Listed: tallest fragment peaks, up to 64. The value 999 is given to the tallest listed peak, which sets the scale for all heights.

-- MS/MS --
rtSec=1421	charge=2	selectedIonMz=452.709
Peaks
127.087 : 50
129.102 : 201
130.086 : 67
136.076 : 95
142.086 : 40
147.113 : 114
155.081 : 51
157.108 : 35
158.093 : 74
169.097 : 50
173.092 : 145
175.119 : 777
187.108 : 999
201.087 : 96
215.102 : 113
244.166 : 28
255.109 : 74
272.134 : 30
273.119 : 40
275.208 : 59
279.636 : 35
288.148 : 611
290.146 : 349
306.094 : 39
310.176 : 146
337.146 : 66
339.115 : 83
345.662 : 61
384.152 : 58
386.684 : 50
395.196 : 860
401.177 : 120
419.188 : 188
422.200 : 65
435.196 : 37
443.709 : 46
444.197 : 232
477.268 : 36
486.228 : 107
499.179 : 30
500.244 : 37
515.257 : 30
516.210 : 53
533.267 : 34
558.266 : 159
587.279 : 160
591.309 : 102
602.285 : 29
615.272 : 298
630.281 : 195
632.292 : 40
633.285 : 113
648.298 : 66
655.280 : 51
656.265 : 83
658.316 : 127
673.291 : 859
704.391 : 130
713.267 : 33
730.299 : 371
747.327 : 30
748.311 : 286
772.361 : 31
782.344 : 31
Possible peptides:
* DVDREDR, 0.99
Bonds covered: 6 of 6 | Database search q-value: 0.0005 | Source protein: Eukaryotic translation initiation factor 3 subunit A (EIF3A, Q14152) | Residues: 1232-1238 | Organism: Homo sapiens | Neutral mass: 903.403 Da
Explained peaks: 157.11 [y1-H2O] | 158.09 [y1-NH3] | 175.12 [y1] | 187.11 [a2] | 215.10 [b2] | 272.13 [y2-H2O] | 273.12 [y2-NH3] | 279.64 [y4-NH3++] | 288.15 [y4++] | 290.15 [y2] | 337.15 [y5-NH3++] | 345.66 [y5++] | 386.68 [y6-NH3++] | 395.20 [y6++] | 401.18 [y3-H2O] | 419.19 [y3] | 444.20 [precursor-NH3++] | 486.23 [b4] | 500.24 [internal-VDRE] | 558.27 [y4-NH3] | 587.28 [a5] | 615.27 [b5] | 673.29 [y5-NH3] | 713.27 [b6-NH3] | 730.30 [b6] | 772.36 [y6-NH3]

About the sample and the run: Sample source (organism): Homo sapiens. The sample: strain: HEK293T; material: cells; genotype: 3x-FLAG empty vector; treatment: anti-FLAG pull-down; extract: anti-FLAG immunoprecipitation. Digestion was done with trypsin. Data were collected with HCD fragmentation on Orbitrap Fusion.